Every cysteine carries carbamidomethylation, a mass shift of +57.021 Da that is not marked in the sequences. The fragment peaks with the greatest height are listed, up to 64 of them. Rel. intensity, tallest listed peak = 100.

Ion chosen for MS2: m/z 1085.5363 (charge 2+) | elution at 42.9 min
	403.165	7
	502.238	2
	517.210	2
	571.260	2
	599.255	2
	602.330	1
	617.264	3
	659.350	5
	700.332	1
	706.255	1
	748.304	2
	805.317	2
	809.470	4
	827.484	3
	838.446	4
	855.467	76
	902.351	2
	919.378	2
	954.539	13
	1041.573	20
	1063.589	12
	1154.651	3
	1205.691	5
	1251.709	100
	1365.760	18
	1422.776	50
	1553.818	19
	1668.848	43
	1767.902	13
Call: GMDVVDMGNPLSVPVGGAT(fo)LGR [0.80]
Precursor neutral mass: 2169.058 Da
Ions assigned:
602.330 → y_6
659.350 → y_7 +G
855.467 → y_9 +PV
954.539 → y_10 +V
1041.573 → y_11 +S
1154.651 → y_12 +L
1251.709 → y_13 +P
1365.760 → y_14 +N
1422.776 → y_15 +G
1553.818 → y_16 +M
1668.848 → y_17 +D
1767.902 → y_18 +V
403.165 → b_4
502.238 → b_5 +V
617.264 → b_6 +D
748.304 → b_7 +M
805.317 → b_8 +G
919.378 → b_9 +N
838.446 → y_9-NH3
599.255 → b_6-H2O
902.351 → b_9-NH3

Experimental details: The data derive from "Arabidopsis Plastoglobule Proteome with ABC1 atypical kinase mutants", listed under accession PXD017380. The sample is from Arabidopsis thaliana. Experimental condition: strain: Col-0; time: 2.5 weeks growth; medium: soil, 16 hour photoperiod. The digest was prepared with trypsin. Instrument = Q Exactive.